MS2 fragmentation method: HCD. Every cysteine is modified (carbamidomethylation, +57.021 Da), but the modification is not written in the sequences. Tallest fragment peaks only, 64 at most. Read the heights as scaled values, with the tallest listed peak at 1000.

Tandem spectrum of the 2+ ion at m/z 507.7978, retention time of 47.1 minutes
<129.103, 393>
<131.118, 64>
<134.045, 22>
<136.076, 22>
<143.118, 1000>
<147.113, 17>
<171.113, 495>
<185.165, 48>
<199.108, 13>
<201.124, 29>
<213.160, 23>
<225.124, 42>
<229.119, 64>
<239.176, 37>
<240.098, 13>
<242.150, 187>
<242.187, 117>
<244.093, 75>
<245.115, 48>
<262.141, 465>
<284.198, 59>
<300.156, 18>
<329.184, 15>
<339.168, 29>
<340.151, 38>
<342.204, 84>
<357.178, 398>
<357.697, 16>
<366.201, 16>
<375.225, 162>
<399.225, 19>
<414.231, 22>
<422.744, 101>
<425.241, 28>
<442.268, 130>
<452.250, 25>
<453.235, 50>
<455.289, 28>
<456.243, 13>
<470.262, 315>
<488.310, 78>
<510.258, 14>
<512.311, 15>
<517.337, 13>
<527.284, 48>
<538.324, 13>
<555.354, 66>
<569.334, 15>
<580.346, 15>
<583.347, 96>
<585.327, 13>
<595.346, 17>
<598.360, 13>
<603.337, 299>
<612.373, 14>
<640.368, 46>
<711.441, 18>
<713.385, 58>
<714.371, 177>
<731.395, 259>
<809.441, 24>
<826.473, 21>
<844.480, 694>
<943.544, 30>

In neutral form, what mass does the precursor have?
1013.581 Da, from (m/z − 1.00728) × 2.

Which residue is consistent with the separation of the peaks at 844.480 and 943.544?
The difference is 99.064, which corresponds to valine (V), residue mass 99.068.

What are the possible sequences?
AVLQDIIKD (almost certain)

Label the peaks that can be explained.
134.05 y1 | 143.12 a2 | 171.11 b2 | 185.17 int(VL-28) | 201.12 int(DI-28) | 213.16 int(VL) | 229.12 int(DI) | 242.15 int(LQ) | 242.19 int(IK) | 244.09 int(QD) | 245.12 y2-17 | 262.14 y2 | 284.20 b3 | 342.20 int(DII) | 357.18 int(LQD) | 366.20 y6^2 | 375.23 y3 | 414.23 y7-17^2 | 422.74 y7^2 | 456.24 int(VLQD) | 470.26 int(LQDI) | 488.31 y4 | 510.26 b5-17 | 527.28 b5 | 585.33 y5-18 | 603.34 y5 | 612.37 a6 | 640.37 b6 | 713.39 y6-18 | 714.37 y6-17 | 731.40 y6 | 826.47 y7-18 | 844.48 y7 | 943.54 y8

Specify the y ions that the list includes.
y1, y2, y3, y4, y5, y6, y7 and y8.